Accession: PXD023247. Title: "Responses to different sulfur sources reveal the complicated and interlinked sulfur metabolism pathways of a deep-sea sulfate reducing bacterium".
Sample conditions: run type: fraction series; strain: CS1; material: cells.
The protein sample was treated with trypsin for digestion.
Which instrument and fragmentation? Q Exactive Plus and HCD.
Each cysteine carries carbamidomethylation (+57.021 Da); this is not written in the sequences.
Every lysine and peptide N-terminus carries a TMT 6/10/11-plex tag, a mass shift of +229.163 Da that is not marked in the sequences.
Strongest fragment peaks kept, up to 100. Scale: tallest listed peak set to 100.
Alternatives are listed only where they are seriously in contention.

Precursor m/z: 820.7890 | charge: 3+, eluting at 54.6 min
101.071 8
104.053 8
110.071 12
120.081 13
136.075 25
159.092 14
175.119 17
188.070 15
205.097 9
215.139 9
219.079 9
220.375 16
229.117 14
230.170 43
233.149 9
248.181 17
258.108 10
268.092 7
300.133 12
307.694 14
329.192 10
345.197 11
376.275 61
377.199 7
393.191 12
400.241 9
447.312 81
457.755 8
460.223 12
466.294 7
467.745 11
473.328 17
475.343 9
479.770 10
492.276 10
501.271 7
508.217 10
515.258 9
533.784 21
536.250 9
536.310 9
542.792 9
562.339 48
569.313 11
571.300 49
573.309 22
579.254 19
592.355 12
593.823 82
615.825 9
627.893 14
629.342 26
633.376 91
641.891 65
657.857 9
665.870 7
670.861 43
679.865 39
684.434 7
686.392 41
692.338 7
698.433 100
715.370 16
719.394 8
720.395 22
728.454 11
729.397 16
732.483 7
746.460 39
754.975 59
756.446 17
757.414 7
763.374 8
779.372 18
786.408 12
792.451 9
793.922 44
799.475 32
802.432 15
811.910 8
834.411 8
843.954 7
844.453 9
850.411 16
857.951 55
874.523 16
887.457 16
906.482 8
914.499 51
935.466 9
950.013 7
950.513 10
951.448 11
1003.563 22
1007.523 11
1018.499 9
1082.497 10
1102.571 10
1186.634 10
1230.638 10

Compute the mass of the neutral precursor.
That works out to 2459.345 Da: (m/z − 1.00728) × 3.

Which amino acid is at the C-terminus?
Lysine (K).

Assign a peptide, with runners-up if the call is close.
1. RLDSAWLDATVEQLADAK (very strong)

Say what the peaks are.
376.275 [y1] | 447.312 [y2] | 562.339 [y3] | 633.376 [y4] | 746.460 [y5] | 874.523 [y6] | 1003.563 [y7] | 307.694 [b3(2+)] | 479.770 [b6(2+)] | 536.310 [b7(2+)] | 1186.634 [b8] | 593.823 [b8(2+)] | 629.342 [b9(2+)] | 679.865 [b10(2+)] | 729.397 [b11(2+)] | 793.922 [b12(2+)] | 857.951 [b13(2+)] | 914.499 [b14(2+)] | 950.013 [b15(2+)] | 1007.523 [b16(2+)] | 728.454 [y5-18] | 670.861 [b10-18(2+)] | 720.395 [b11-18(2+)] | 229.117 [int(LD)] | 258.108 [int(EQ)] | 101.071 [immonium Q] | 159.092 [immonium W] | 230.170 [cleaved tag] | 950.513 [b15(2+) isotope]

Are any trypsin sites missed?
Missed cleavages: 1; C-terminal to R1.